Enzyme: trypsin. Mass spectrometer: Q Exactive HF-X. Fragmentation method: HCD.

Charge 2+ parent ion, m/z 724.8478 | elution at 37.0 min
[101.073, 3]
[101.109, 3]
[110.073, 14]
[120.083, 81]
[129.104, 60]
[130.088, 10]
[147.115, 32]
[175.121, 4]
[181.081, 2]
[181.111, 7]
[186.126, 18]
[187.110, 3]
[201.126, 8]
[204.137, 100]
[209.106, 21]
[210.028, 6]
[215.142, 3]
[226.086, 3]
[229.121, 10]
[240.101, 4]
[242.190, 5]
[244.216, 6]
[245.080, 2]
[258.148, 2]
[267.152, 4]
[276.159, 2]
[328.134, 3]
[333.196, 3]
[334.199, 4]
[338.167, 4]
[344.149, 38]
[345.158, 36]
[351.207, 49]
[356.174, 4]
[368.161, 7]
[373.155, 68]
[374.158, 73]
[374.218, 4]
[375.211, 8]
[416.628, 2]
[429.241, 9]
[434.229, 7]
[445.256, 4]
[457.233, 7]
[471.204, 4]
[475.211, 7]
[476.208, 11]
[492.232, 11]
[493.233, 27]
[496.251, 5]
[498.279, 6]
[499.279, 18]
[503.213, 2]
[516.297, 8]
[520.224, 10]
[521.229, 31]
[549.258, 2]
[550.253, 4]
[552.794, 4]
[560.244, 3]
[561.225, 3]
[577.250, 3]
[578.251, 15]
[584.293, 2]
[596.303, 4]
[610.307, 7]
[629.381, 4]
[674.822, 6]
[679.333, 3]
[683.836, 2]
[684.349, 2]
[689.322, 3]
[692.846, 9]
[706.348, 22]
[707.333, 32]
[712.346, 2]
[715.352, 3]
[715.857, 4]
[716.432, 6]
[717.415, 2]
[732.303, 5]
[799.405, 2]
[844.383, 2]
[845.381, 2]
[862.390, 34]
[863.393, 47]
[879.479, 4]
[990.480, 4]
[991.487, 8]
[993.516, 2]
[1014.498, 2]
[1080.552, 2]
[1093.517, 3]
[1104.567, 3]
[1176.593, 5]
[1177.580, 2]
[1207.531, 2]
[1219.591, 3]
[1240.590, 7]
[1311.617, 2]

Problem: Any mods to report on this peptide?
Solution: Yes, namely oxidation on M8.

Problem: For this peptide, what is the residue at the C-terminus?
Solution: Lysine, symbol K.

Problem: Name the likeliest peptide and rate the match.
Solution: HAFDLQSM(+15.99)QPMK
Est. probability: 0.99

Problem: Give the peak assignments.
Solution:
- 120.083: F immonium
- 129.104: y1-H2O
- 147.115: y1
- 209.106: b2
- 110.073: H immonium
- 130.088: y1-NH3
- 692.846: precursor-CH4SO++
- 375.211: y3
- 181.111: a2
- 1240.590: y10
- 1176.593: y10-CH4SO
- 356.174: b3
- 338.167: b3-H2O
- 471.204: b4
- 101.073: Q immonium
- 1093.517: y9
- 101.109: K immonium
- 1311.617: y11
- 712.346: b6
- 584.293: b5

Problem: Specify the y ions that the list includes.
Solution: y1, y3, y9, y10 and y11.

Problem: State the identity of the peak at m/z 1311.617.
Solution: It is y11 at m/z 1311.617: the last 11 residues (AFDLQSMQPMK), charge 1+.

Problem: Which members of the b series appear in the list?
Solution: b2, b3, b4, b5 and b6.